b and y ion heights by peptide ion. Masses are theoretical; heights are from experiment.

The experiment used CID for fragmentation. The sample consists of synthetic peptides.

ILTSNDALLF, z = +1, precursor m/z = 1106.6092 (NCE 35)
-----
328.223/0.01 b3
415.255/0.01 b4
463.292/0.01 y4
529.298/0.02 b5
578.318/0.02 y5
644.325/0.08 b6
692.361/0.09 y6
715.362/0.24 b7
779.393/0.03 y7
828.446/0.61 b8
880.441/0.10 y8
941.530/1.00 b9
993.525/0.01 y9
-----

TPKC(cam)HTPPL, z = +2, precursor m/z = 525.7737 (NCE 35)
-----
199.108/0.02 b2
229.155/0.30 y2
244.120/0.01 b4²⁺
312.650/0.01 b5²⁺
326.207/1.00 y3
327.203/0.15 b3
362.676/0.01 y6²⁺
363.174/0.01 b6²⁺
411.700/0.02 b7²⁺
426.723/0.27 y7²⁺
427.255/0.27 y4
460.226/0.06 b8²⁺
475.250/0.07 y8²⁺
487.233/0.01 b4
564.314/0.01 y5
624.292/0.09 b5
724.345/0.04 y6
725.340/0.68 b6
822.393/0.03 b7
852.440/0.03 y7
919.445/0.01 b8
949.492/0.01 y8
-----

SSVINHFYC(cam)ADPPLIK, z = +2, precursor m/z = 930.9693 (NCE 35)
-----
274.140/0.01 b3
373.281/0.01 y3
387.224/0.01 b4
457.244/0.01 y8²⁺
470.334/0.03 y4
501.267/0.01 b5
567.386/0.89 y5
590.266/0.01 b10²⁺
612.310/0.01 y10²⁺
638.326/0.02 b6
680.840/0.01 y11²⁺
682.413/0.01 y6
696.306/0.01 b12²⁺
737.861/0.02 y12²⁺
744.832/0.02 b13²⁺
753.451/0.01 y7
785.394/0.05 b7
794.403/0.02 y13²⁺
801.375/0.02 b14²⁺
857.917/0.02 b15²⁺
887.453/0.01 y15²⁺
913.481/0.07 y8
948.457/0.02 b8
1076.544/0.03 y9
1108.488/0.01 b9
1179.525/0.02 b10
1223.613/0.04 y10
1294.552/1.00 b11
1360.672/0.02 y11
1391.605/0.01 b12
1474.715/0.01 y12
1488.658/0.01 b13
1587.799/0.01 y13
1601.742/0.01 b14
1686.867/0.01 y14
1714.826/0.01 b15
-----

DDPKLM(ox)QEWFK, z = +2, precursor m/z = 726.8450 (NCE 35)
-----
231.061/0.01 b2
294.181/0.01 y2
328.114/0.01 b3
358.668/0.01 b6²⁺
369.184/0.01 y5²⁺
442.702/0.01 y6²⁺
456.209/0.01 b4
480.261/0.01 y3
487.218/0.01 b8²⁺
499.244/0.01 y7²⁺
563.292/0.01 y8²⁺
569.293/0.01 b5
580.258/0.11 b9²⁺
609.303/0.01 y4
611.818/1.00 y9²⁺
653.792/0.01 b10²⁺
669.332/0.04 y10²⁺
716.328/0.01 b6
737.362/0.01 y5
844.387/0.01 b7
884.397/0.02 y6
973.430/0.01 b8
997.481/0.03 y7
1125.576/0.01 y8
1159.509/0.01 b9
1222.629/0.01 y9
1306.577/0.01 b10
-----

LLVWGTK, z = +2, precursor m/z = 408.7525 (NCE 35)
-----
147.113/0.01 y1
227.175/0.35 b2
246.134/0.01 y4²⁺
248.160/0.01 y2
295.668/0.01 y5²⁺
305.182/0.03 y3
326.244/0.04 b3
352.211/0.01 y6²⁺
491.261/0.16 y4
512.323/0.01 b4
569.345/0.01 b5
590.330/1.00 y5
670.392/0.01 b6
703.414/0.07 y6
-----

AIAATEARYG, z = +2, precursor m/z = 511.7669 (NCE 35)
-----
185.128/0.28 b2
239.103/0.34 y2
256.166/0.29 b3
298.145/0.01 y5²⁺
327.203/0.28 b4
348.669/0.02 y6²⁺
384.188/0.01 y7²⁺
392.719/0.20 b8²⁺
395.204/0.18 y3
419.706/0.21 y8²⁺
428.250/0.21 b5
466.241/0.51 y4
474.251/0.52 b9²⁺
476.248/0.03 y9²⁺
557.293/0.25 b6
595.283/0.44 y5
628.330/0.10 b7
696.331/0.77 y6
767.368/0.42 y7
784.431/0.88 b8
838.405/1.00 y8
947.495/0.01 b9
951.489/0.01 y9
-----